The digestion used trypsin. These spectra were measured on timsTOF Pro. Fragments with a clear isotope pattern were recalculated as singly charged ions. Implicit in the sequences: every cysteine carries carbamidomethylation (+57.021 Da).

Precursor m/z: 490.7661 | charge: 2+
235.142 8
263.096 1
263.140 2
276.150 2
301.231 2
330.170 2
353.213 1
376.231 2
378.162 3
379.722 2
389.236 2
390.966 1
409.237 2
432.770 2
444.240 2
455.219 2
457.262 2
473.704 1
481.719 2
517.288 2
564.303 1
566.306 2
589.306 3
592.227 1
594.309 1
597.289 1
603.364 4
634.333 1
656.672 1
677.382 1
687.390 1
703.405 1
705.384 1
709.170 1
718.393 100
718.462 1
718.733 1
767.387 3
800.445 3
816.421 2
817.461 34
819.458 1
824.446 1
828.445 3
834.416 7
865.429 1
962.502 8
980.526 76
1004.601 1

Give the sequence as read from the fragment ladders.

The precursor at m/z 490.7661 with charge 2+ has a neutral mass of 979.518 Da.

y ions: C-terminus first, starting mass water plus a proton (19.018):
y2 276.150: +257.132 = tentatively A + W, or E + K, or R + T, order unknown
y3 389.236: +113.086 = L/I
y 603.364: +214.128 = tentatively L/I + T, order unknown
y 718.393: +115.029 = D
y 817.461: +99.068 = V
Remaining mass between the last y ion and MH+: 163.06 = Y

b ladder as read from the N-terminus, with a proton (1.007) as the base:
b2 263.140: +262.133 = tentatively V + Y, order unknown
b3 378.162: +115.022 = D
b 705.384: +327.222 = a gap of unknown composition
b 834.416: +129.032 = E
The last b ion falls 128.10 short of MH+ minus water, which corresponds to K

Combined: YVD{214.128}LEK. These steps give only the mass of each gap. Read L as L or I.

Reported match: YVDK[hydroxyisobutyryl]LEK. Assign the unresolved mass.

214.128: K[hydroxyisobutyryl], 214.132 by calculation
Calculated mass 979.523 Da; observed 979.518 Da.

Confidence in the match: 0.90
Peaks accounted for: y2 +EK = 276.15, y3 +L = 389.24, y4 +K[hydroxyisobutyryl] = 603.36, y5 +D = 718.39, y6 +V = 817.46, y6++ = 409.24, b2 +YV = 263.14, b3 +D = 378.16, b5 +K[hydroxyisobutyryl]L = 705.38, b6 +E = 834.42, y6-NH3 = 800.45, b6-H2O = 816.42, a2 = 235.14, a5 = 677.38, precursor = 980.53, internal K[hydroxyisobutyryl]LE = 457.26